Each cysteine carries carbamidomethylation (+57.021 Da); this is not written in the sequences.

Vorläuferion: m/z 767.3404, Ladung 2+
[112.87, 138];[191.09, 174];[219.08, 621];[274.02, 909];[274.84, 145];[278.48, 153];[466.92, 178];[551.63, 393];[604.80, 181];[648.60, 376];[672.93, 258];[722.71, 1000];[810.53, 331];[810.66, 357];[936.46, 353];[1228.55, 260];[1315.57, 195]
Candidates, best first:
* M(ox)ASYEGTETTNSVK	uncertain
Precursor neutral mass: 1532.666 Da
Peak assignments:
[112.87, 138] (unknown);[191.09, 174] (a2);[219.08, 621] (b2);[274.02, 909] (unknown);[274.84, 145] (unknown);[278.48, 153] (unknown);[466.92, 178] (unknown);[551.63, 393] (unknown);[604.80, 181] (unknown);[648.60, 376] (unknown);[672.93, 258] (unknown);[722.71, 1000] (unknown);[810.53, 331] (unknown);[810.66, 357] (unknown);[936.46, 353] (y9);[1228.55, 260] (y11);[1315.57, 195] (unknown)

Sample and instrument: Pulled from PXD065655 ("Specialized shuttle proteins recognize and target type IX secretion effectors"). Organism: Flavobacterium johnsoniae. Conditions of this sample: strain: CJ1827 (streptomycin-resistant derivative of ATCC 17061); material: cell lysate; medium: Casitone Yeast Extract (CYE); extract: anti-GFP co-immunoprecipitation after DSSO cross-linking. Protease: trypsin. The spectra were recorded on Q Exactive Plus. Note that fragments of known charge are reported as if singly charged.